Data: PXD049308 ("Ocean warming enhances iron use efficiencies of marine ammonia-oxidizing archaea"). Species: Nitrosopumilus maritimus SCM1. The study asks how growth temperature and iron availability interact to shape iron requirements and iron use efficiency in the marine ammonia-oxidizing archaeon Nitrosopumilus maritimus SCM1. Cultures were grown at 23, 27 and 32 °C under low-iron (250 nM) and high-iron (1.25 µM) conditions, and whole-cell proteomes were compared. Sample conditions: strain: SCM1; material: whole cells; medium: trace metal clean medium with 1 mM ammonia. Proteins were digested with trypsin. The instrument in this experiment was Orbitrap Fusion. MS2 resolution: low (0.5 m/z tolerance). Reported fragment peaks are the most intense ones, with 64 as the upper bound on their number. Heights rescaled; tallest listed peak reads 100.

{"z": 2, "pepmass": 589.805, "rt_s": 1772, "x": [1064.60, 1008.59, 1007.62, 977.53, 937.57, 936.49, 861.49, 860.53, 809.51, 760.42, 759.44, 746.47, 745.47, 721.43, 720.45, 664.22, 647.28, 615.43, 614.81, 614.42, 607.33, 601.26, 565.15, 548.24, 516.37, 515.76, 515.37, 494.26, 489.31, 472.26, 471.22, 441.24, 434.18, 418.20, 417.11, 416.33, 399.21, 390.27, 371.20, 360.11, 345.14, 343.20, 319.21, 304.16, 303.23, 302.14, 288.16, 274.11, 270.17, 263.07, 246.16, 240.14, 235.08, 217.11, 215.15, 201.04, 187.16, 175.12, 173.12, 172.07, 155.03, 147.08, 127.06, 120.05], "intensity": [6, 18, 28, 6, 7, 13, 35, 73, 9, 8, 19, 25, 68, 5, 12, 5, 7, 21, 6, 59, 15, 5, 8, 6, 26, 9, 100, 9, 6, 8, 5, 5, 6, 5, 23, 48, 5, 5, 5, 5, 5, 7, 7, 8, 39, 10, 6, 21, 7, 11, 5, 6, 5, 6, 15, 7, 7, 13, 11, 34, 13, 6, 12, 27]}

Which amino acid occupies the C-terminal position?
R, arginine.

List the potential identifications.
- GNFDMVVIGAR (0.99)

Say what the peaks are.
y5 (515.37) | y8 (860.53) | y7 (745.47) | y6 (614.42) | y4 (416.33) | y3 (303.23) | y8 M+1 (861.49) | b2 (172.07) | y9 (1007.62) | imm. F (120.05) | y7 M+1 (746.47) | y9 M+1 (1008.59) | b2-NH3 (155.03) | y1 (175.12) | b3-NH3 (302.14) | b5 (565.15) | b3 (319.21) | b6-NH3 (647.28) | b5-NH3 (548.24) | b4 (434.18) | y4-NH3 (399.21) | y2 (246.16) | b6 (664.22)

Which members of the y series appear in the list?
y1, y2, y3, y4, y5, y6, y7, y8 and y9.

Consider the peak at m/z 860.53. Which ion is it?
m/z 860.53 is identified as y8, representing the last 8 residues (DMVVIGAR), charge 1+.